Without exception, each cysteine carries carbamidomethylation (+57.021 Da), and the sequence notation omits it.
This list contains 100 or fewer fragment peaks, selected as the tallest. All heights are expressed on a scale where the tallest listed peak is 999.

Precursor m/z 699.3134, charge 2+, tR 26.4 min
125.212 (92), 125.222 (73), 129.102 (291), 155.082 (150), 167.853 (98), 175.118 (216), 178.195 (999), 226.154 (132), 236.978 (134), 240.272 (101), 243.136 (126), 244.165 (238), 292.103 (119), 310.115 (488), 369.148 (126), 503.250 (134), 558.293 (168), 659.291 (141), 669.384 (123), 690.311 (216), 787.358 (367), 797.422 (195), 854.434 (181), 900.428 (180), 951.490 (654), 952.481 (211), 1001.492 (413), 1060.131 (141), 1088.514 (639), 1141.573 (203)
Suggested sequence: DGHSTLQMD(-18.01)GAQR (85%)
Matched intensity: 38%
Measured neutral mass: 1396.612 Da
Labelled peaks:
175.118 → y1
659.291 → y6
787.358 → y7
900.428 → y8
1001.492 → y9
1088.514 → y10
310.115 → b3
292.103 → b3-H2O
690.311 → prec-H2O^2

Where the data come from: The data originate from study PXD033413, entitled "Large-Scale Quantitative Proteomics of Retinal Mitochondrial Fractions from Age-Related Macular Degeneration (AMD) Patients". The sample was taken from Homo sapiens. Sample conditions: material: retinal pigment epithelium, organelle-enriched fraction; clinical group: early AMD (Minnesota Grading System stage 2). Digested with trypsin. The peptides were measured on Orbitrap Fusion Lumos.